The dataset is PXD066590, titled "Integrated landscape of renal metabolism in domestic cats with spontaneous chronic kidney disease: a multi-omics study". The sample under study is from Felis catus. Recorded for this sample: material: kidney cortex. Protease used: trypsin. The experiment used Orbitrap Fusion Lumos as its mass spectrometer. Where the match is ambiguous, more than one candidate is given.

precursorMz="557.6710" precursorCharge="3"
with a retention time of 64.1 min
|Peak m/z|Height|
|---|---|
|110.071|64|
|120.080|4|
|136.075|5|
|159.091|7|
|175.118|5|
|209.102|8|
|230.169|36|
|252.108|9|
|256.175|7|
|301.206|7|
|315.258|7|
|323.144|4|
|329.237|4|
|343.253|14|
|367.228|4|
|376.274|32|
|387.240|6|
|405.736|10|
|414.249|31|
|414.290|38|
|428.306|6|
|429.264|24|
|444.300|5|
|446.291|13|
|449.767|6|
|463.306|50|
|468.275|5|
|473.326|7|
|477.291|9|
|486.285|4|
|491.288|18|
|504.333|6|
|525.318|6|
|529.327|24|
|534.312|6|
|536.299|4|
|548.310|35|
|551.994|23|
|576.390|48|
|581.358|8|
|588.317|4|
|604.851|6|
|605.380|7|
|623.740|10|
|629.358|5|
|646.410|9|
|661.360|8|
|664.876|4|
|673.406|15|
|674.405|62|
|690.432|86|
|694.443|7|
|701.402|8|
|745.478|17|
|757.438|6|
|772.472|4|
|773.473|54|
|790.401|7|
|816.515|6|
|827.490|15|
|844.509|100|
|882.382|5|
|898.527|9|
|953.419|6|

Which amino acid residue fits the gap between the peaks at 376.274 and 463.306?
Difference 87.032, in line with serine (S) (residue mass 87.032).

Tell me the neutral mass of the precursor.
1669.991 Da [(m/z − 1.00728) × 3].

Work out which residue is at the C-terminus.
K (lysine).

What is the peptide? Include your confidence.
(+229.16)-IAPYVAHNLSK(+229.16) [99%]

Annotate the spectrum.
mz,ion
844.51,b6
690.43,y4
110.07,imm. H
674.41,b4
773.47,b5
463.31,y2
576.39,y3
414.29,b2
230.17,tag ion
548.31,b8²⁺
376.27,y1
414.25,y5²⁺
551.99,p-NH3³⁺
491.29,b7²⁺
745.48,a5
827.49,y5
673.41,y4-NH3
343.25,b1
405.74,y5-NH3²⁺
898.53,y6
646.41,a4
252.11,HN internal
209.10,AH internal
315.26,a1
816.52,a6
449.77,y6²⁺
604.85,b9²⁺
629.36,y9²⁺
136.08,imm. Y
323.14,AHN internal
664.88,y10²⁺

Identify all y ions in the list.
y1, y2, y3, y4, y5, y6, y9 and y10.

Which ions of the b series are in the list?
b1, b2, b4, b5, b6, b7, b8 and b9.

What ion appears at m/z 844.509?
Identity of m/z 844.509: b6 - the first 6 residues (IAPYVA), charge 1+.

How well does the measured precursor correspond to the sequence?
Error in ppm: -0.6 (calculated m/z 557.6713).